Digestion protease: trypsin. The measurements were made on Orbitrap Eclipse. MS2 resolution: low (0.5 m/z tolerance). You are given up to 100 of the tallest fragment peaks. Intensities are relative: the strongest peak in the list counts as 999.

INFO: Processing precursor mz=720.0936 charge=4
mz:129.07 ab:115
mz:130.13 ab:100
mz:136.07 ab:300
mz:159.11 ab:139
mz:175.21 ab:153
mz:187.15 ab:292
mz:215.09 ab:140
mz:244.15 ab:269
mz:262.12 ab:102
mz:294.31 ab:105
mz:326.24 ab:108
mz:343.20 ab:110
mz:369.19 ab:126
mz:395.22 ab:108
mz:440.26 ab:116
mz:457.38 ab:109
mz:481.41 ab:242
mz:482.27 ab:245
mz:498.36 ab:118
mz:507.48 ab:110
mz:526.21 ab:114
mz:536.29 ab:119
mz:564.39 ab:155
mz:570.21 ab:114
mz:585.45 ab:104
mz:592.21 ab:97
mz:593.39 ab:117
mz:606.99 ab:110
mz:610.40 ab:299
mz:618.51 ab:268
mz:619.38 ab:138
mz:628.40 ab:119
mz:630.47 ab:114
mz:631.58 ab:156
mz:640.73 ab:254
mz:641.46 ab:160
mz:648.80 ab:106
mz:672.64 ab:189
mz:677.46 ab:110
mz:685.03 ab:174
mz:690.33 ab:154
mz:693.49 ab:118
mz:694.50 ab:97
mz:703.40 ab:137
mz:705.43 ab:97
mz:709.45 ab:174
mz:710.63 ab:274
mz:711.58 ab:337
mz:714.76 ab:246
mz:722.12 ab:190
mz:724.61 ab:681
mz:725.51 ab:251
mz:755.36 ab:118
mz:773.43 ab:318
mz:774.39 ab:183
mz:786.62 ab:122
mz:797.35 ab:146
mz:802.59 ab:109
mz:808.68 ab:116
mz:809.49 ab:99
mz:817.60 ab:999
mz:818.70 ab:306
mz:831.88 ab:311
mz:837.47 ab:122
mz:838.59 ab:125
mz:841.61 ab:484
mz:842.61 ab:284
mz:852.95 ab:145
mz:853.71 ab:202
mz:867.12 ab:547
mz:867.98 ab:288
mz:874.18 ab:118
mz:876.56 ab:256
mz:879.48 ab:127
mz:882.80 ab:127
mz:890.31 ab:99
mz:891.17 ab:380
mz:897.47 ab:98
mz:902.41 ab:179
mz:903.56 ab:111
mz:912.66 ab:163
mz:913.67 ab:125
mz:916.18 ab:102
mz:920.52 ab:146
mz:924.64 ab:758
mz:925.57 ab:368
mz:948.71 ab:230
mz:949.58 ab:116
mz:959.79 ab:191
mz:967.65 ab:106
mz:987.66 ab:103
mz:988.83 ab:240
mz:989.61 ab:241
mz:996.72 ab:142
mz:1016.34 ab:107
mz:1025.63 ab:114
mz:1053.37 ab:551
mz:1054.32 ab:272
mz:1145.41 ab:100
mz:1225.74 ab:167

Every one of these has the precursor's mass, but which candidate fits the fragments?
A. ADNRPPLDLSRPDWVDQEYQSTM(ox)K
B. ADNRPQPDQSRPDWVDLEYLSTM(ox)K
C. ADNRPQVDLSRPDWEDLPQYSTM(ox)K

Choice A (ADNRPPLDLSRPDWVDQEYQSTM(ox)K).

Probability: 0.99
Labelled peaks:
817.60,b14^2+
924.64,b16^2+
724.61,b13^2+
1053.37,b18^2+
867.12,b15^2+
773.43,y6
136.07,imm Y
610.40,y5
187.15,b2
618.51,b11^2+
482.27,y4
988.83,b17^2+
774.39,y6 M+1
902.41,y7
159.11,imm W
879.48,b8
536.29,b5-H2O
755.36,y6-H2O
440.26,b4-NH3 or b8^2+
903.56,y7 M+1
457.38,b4
395.22,y3
326.24,b6^2+
294.31,y2
1145.41,y9